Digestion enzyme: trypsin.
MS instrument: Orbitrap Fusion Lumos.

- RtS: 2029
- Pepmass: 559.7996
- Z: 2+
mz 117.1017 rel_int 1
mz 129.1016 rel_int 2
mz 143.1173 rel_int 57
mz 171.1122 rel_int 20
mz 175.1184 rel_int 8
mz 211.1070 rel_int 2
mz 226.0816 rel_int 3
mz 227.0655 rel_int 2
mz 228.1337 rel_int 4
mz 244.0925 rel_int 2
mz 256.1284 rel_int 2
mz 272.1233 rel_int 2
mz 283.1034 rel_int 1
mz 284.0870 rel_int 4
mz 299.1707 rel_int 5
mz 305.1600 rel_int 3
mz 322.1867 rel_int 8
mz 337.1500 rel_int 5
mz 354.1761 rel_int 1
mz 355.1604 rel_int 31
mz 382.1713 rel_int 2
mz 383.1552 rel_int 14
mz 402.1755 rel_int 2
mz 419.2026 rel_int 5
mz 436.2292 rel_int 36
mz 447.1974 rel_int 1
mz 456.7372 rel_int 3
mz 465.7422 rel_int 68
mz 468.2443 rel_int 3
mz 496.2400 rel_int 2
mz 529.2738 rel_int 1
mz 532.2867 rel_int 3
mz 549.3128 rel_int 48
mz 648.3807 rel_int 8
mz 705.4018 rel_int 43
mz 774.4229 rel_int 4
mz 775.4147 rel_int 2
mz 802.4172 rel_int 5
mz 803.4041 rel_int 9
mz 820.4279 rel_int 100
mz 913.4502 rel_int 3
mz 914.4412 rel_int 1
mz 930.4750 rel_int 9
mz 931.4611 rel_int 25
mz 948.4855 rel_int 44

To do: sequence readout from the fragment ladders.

The precursor is at m/z 559.7996, its charge is 2+, and its neutral mass is 1117.585 Da.

The y series is read from the C-terminus and starts from water plus a proton (19.018):
y1 175.1184: +156.1006 = R
y2 322.1867: +147.0683 = F
y3 436.2292: +114.0425 = N
y4 549.3128: +113.0836 = L/I
y5 648.3807: +99.0679 = V
y6 705.4018: +57.0211 = G
y7 820.4279: +115.0261 = maybe D
y8 948.4855: +128.0576 = Q
From the last y ion up to MH+: 170.11 = tentatively A + V, or G + L/I, order unknown

b series, N-terminal end first, starting from the mass of a proton (1.007):
b2 171.1122: +170.1049 = tentatively A + V, or G + L/I, order unknown
b3 299.1707: +128.0585 = Q

Partial sequence: (170.1049 Da)Q(115.0261 Da)GVLNFR. L is written for L/I.

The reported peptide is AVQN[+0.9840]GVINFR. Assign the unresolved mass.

170.1049: AV, 170.106 by calculation
115.0261: N[+0.9840], 115.027 by calculation
Peptide mass: 1117.588 Da (calculated).

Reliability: high
Ions assigned:
mz,ion
143.12,a(2)
171.11,b(2)
175.12,y(1)
228.13,int VQ
244.09,int QN[+0.9840]
272.12,int N[+0.9840]GV
299.17,b(3)
305.16,y(2)-NH3
322.19,y(2)
419.20,y(3)-NH3
436.23,y(3)
532.29,y(4)-NH3
549.31,y(4)
648.38,y(5)
705.40,y(6)
803.40,y(7)-NH3
820.43,y(7)
931.46,y(8)-NH3
948.49,y(8)